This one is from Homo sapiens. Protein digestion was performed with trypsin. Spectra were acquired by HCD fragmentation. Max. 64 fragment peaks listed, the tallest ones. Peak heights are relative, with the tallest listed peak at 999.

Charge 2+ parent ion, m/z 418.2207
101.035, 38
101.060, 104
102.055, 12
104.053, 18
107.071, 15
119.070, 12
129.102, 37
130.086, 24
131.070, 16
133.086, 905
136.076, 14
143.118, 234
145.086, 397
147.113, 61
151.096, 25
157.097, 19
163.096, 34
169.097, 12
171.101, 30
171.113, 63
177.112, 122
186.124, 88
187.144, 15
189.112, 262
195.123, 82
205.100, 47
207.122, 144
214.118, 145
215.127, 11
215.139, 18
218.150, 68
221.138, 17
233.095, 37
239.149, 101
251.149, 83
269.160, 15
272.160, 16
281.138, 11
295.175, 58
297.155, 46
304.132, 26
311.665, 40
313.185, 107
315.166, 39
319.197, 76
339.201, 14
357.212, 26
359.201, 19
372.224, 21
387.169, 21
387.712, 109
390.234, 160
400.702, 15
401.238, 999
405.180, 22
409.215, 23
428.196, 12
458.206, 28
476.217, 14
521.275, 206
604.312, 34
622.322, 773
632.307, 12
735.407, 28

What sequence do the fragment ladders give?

Neutral precursor mass: 834.427 Da, from m/z 418.2207 at charge 2+.

From the C-terminus, the y series, with water plus one proton (19.018) as its origin:
y1 147.113: +128.095 = K
y2 218.150: +71.037 = A
y3 319.197: +101.047 = T
y4 390.234: +71.037 = A
y5 521.275: +131.041 = M
y6 622.322: +101.047 = T
y7 735.407: +113.085 = L/I
Spacing between the final y ion and MH+: 100.03 = G with the terminal +43.01

b fragments, read from the N-terminus, starting with one proton (1.007):
b1 101.035: +100.028 = G with the terminal +43.01
b2 214.118: +113.083 = L/I
b3 315.166: +101.048 = T

The spectrum matches [+43.0058]-GITMATAK, whose calculated mass is 834.427 Da. The ladders do not distinguish L from I.

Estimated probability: 99%
Explained peaks:
* 101.035 = b1
* 104.053 = imm M
* 129.102 = y1-H2O
* 130.086 = y1-NH3
* 147.113 = y1
* 186.124 = a2
* 214.118 = b2
* 218.150 = y2
* 297.155 = b3-H2O
* 304.132 = internal TMA
* 311.665 = y6++
* 315.166 = b3
* 319.197 = y3
* 359.201 = y7-H2O++
* 372.224 = y4-H2O
* 390.234 = y4
* 405.180 = internal TMAT
* 409.215 = prec-H2O++
* 428.196 = b4-H2O
* 521.275 = y5
* 604.312 = y6-H2O
* 622.322 = y6
* 735.407 = y7